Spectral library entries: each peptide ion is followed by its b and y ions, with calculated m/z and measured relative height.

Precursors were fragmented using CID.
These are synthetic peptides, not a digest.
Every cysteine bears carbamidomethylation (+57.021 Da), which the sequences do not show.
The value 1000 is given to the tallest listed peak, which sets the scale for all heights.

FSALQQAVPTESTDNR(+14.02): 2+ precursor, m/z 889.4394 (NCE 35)
303.178[10] <y2>
547.287[20] <b5>
606.284[40] <y5>
675.346[30] <b6>
735.327[10] <y6>
746.383[60] <b7>
836.374[10] <y7>
845.452[420] <b8>
933.427[1000] <y8>
1032.496[150] <y9>
1103.533[90] <y10>
1172.595[30] <b11>
1231.591[60] <y11>
1359.650[20] <y12>
1475.701[10] <b14>

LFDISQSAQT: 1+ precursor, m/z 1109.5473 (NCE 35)
376.187[60] <b3>
489.271[50] <b4>
534.252[110] <y5>
576.303[50] <b5>
621.284[150] <y6>
704.361[220] <b6>
734.368[60] <y7>
791.393[230] <b7>
849.395[30] <y8>
862.430[640] <b8>
990.489[1000] <b9>

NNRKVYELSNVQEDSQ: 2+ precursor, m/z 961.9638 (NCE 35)
385.194[20] <b3>
513.289[90] <b4>
552.793[20] <b9(2+)>
606.237[130] <y5>
609.815[20] <b10(2+)>
612.358[180] <b5>
659.349[60] <b11(2+)>
705.305[70] <y6>
723.378[90] <b12(2+)>
775.421[150] <b6>
787.900[170] <b13(2+)>
845.413[1000] <b14(2+)>
847.921[50] <y14(2+)>
888.929[220] <b15(2+)>
904.464[230] <b7>
906.380[120] <y8>
1017.548[370] <b8>
1019.464[100] <y9>
1104.580[50] <b9>
1148.507[30] <y10>
1218.623[110] <b10>
1311.570[140] <y11>
1317.691[310] <b11>
1445.750[50] <b12>

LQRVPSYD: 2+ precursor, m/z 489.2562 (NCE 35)
242.150[70] <b2>
297.108[200] <y2>
297.690[60] <b5(2+)>
341.206[20] <b6(2+)>
384.140[20] <y3>
398.251[230] <b3>
422.737[1000] <b7(2+)>
432.714[180] <y7(2+)>
481.193[850] <y4>
497.319[480] <b4>
580.261[70] <y5>
594.372[50] <b5>
681.404[230] <b6>
736.362[240] <y6>
844.468[70] <b7>
864.421[50] <y7>

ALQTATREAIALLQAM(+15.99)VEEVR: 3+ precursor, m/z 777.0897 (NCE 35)
274.187[153] <y2>
313.187[17] <b3>
316.174[34] <y5(2+)>
403.230[441] <y3>
414.235[17] <b4>
471.754[34] <b9(2+)>
489.240[85] <y8(2+)>
528.296[169] <b10(2+)>
532.273[390] <y4>
545.782[136] <y9(2+)>
563.814[576] <b11(2+)>
586.320[34] <b6>
602.324[68] <y10(2+)>
620.356[1000] <b12(2+)>
631.341[237] <y5>
637.842[17] <y11(2+)>
676.898[576] <b13(2+)>
694.384[102] <y12(2+)>
729.903[34] <y13(2+)>
740.928[237] <b14(2+)>
742.421[119] <b7>
849.413[763] <y7>
871.463[34] <b8>
872.475[85] <y15(2+)>
899.498[356] <b17(2+)>
922.999[68] <y16(2+)>
942.500[153] <b9>
958.517[34] <y17(2+)>
964.019[932] <b18(2+)>
977.472[593] <y8>
1009.041[68] <y18(2+)>
1028.541[407] <b19(2+)>
1055.584[288] <b10>
1073.070[17] <y19(2+)>
1078.075[729] <b20(2+)>
1090.556[169] <y9>
1126.621[288] <b11>
1129.612[17] <y20(2+)>
1203.640[34] <y10>
1239.706[254] <b12>
1274.677[34] <y11>
1352.790[153] <b13>
1480.848[34] <b14>
1551.885[17] <b15>

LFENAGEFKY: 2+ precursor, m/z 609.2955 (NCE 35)
182.081[60] <y1>
261.160[310] <b2>
310.176[210] <y2>
390.202[90] <b3>
457.245[300] <y3>
479.219[30] <y8(2+)>
504.245[90] <b4>
518.759[140] <b9(2+)>
552.753[110] <y9(2+)>
575.282[220] <b5>
586.287[170] <y4>
632.304[40] <b6>
643.309[430] <y5>
714.346[170] <y6>
761.346[150] <b7>
828.389[340] <y7>
908.415[230] <b8>
957.431[1000] <y8>
1036.510[290] <b9>
1104.500[100] <y9>

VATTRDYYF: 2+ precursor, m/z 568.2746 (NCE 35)
166.086[170] <y1>
171.113[40] <b2>
272.160[20] <b3>
329.150[400] <y2>
382.174[10] <y5(2+)>
404.203[20] <b7(2+)>
483.222[150] <y7(2+)>
485.735[890] <b8(2+)>
492.213[50] <y3>
518.740[40] <y8(2+)>
529.309[110] <b5>
607.240[20] <y4>
644.336[50] <b6>
763.341[50] <y5>
807.400[550] <b7>
864.389[60] <y6>
965.436[390] <y7>
970.463[1000] <b8>
1036.473[30] <y8>

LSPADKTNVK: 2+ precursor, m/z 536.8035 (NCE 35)
201.123[10] <b2>
436.745[1000] <y8(2+)>
461.272[10] <y4>
480.261[110] <y9(2+)>
589.367[30] <y5>
704.394[30] <y6>
775.431[20] <y7>
872.484[80] <y8>

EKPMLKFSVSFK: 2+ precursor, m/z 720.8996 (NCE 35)
258.145[56] <b2>
294.181[19] <y2>
381.213[37] <y3>
486.238[56] <b4>
567.314[37] <y5>
592.331[1000] <y10(2+)>
599.322[37] <b5>
647.847[56] <b11(2+)>
656.378[259] <y11(2+)>
714.382[130] <y6>
842.477[111] <y7>
955.561[56] <y8>
1060.586[19] <b9>
1086.602[19] <y9>
1183.654[426] <y10>
1294.686[56] <b11>

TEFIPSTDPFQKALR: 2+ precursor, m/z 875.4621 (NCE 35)
359.240[10] <y3>
378.166[250] <b3>
430.261[30] <y7(2+)>
487.335[20] <y4>
491.250[60] <b4>
538.298[10] <y9(2+)>
581.814[10] <y10(2+)>
615.394[20] <y5>
630.341[540] <y11(2+)>
686.883[70] <y12(2+)>
760.417[100] <y13(2+)>
776.383[10] <b7>
859.515[450] <y7>
891.409[20] <b8>
974.542[50] <y8>
1075.589[30] <y9>
1162.621[50] <y10>
1259.674[1000] <y11>
1372.758[20] <y12>
1575.805[20] <b14>

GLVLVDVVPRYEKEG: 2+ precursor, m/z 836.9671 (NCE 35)
270.181[100] <b3>
333.177[30] <y3>
383.265[130] <b4>
439.722[20] <y7(2+)>
482.334[120] <b5>
538.790[30] <y9(2+)>
596.304[20] <y10(2+)>
597.361[150] <b6>
625.283[20] <y5>
645.838[100] <y11(2+)>
696.429[250] <b7>
702.380[240] <y12(2+)>
751.914[70] <y13(2+)>
781.384[50] <y6>
795.497[150] <b8>
799.451[340] <b14(2+)>
878.437[1000] <y7>
977.505[420] <y8>
1048.651[30] <b10>
1076.573[310] <y9>
1191.600[570] <y10>
1211.715[30] <b11>
1290.669[210] <y11>
1340.757[80] <b12>
1403.753[60] <y12>
1468.852[10] <b13>